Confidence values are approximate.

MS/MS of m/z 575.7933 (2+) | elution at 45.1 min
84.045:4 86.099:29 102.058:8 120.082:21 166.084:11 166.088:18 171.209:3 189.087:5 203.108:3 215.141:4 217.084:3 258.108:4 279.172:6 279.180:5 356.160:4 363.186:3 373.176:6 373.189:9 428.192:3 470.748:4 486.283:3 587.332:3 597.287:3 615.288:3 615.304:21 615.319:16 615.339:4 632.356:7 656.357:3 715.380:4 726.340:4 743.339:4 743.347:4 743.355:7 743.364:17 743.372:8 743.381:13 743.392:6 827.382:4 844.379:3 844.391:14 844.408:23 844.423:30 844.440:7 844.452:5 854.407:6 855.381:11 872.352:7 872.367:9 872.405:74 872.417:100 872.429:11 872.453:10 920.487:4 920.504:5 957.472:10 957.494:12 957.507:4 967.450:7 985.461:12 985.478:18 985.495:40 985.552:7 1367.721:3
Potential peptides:
1. SERLEQELF: 99%
Molecular formula: C50H79N13O18
Theoretical neutral mass: 1149.5666 Da
Precursor mass error: +4.7 ppm
Bonds covered: 6 of 8
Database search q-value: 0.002
Measured neutral mass: 1149.572 Da
Residues the ladder does not order: S1-E2, L4-E5
Matched peaks:
- 84.045: Imm-E-H2O
- 86.099: Imm-L/I
- 120.082: Imm-F
- 166.088: y1
- 189.087: a2
- 217.084: b2
- 279.172: y2
- 356.160: b3-NH3
- 363.186: b6-H2O²⁺
- 373.189: b3
- 428.192: b7-NH3²⁺
- 615.304: b5
- 715.380: a6
- 726.340: b6-NH3
- 743.372: b6
- 844.423: a7
- 854.407: b7-H2O
- 855.381: b7-NH3
- 872.405: b7
- 957.507: a8
- 985.495: b8

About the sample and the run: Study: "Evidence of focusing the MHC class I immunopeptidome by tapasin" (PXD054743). Organism: Homo sapiens. Experimental condition: strain: LCL 721.220; material: B-lymphoblast cell line; genotype: HLA-B*44:05 with tapasin; extract: MHC class I immunoaffinity purified peptides, acid eluted; fraction: 1. Prep note: protease digestion skipped. The peptides were measured on TripleTOF 5600.